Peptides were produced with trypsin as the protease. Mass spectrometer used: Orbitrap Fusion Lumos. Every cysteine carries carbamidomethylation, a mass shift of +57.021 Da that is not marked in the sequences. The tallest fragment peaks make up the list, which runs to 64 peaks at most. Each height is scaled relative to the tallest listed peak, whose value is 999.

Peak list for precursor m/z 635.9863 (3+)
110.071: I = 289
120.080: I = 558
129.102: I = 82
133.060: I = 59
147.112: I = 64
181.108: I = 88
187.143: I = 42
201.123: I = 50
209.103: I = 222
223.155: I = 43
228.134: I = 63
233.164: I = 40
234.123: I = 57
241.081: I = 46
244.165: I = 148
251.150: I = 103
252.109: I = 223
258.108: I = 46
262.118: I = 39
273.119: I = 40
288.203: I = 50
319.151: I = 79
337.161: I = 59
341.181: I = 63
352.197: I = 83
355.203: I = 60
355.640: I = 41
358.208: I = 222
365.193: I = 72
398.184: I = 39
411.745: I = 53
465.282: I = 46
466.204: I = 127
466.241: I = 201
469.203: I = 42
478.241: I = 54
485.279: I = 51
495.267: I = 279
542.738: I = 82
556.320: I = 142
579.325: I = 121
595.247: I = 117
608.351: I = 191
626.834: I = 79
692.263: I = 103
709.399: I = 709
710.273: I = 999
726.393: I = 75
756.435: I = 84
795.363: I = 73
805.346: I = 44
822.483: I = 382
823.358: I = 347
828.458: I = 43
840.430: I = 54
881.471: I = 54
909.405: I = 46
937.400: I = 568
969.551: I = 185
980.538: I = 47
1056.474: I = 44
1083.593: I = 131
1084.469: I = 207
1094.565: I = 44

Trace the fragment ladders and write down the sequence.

Since the precursor at m/z 635.9863 has charge 3+, its neutral mass is 1904.937 Da.

We read the y series from the C-terminus, starting from water plus a proton (19.018):
y1 147.112: +128.094 = K
y2 244.165: +97.053 = P
y3 358.208: +114.043 = N
y4 495.267: +137.059 = H
y5 608.351: +113.084 = L/I
y6 709.399: +101.048 = T
y7 822.483: +113.084 = L/I
y8 969.551: +147.068 = F
y9 1083.593: +114.042 = N
Gap from the last y ion to MH+: 822.35 = an open gap

Stepping through the b ions from the N-terminus, beginning from a proton (1.007):
b2 209.103: +208.096 = a mass that would fit A + H
b3 337.161: +128.058 = Q
b4 466.204: +129.043 = E
b5 595.247: +129.043 = E
b6 710.273: +115.026 = D
b7 823.358: +113.085 = L/I
b8 937.400: +114.042 = N
b9 1084.469: +147.069 = F

Combined: {208.096}QEEDLNFLTLHNPK. These steps give only the mass of each gap. L stands for leucine or isoleucine, which have the same mass.

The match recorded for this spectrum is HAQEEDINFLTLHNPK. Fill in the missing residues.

208.096: HA, 208.096 by calculation
Calculated mass 1904.938 Da; observed 1904.937 Da.

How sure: almost certain, 99%
Labelled peaks:
immonium H 110.071
immonium F 120.080
y1-H2O+ 129.102
y1+ 147.112
a2+ 181.108
b2+ 209.103
LH-CO internal 223.155
IN internal 228.134
NF-CO internal 234.123
y2+ 244.165
LH internal 251.150
HN internal 252.109
QE internal 258.108
NF internal 262.118
b3-H2O+ 319.151
b3+ 337.161
y3-NH3+ 341.181
TLH internal 352.197
y6++ 355.203
b6++ 355.640
y3+ 358.208
LHN internal 365.193
y7++ 411.745
LTLH internal 465.282
b4+ 466.204
TLHN internal 466.241
b8++ 469.203
y4-NH3+ 478.241
y8++ 485.279
y4+ 495.267
b9++ 542.738
b5+ 595.247
y5+ 608.351
b6-H2O+ 692.263
y6+ 709.399
b6+ 710.273
a7+ 795.363
b7-H2O+ 805.346
y7+ 822.483
b7+ 823.358
a8+ 909.405
b8+ 937.400
y8+ 969.551
a9+ 1056.474
y9+ 1083.593
b9+ 1084.469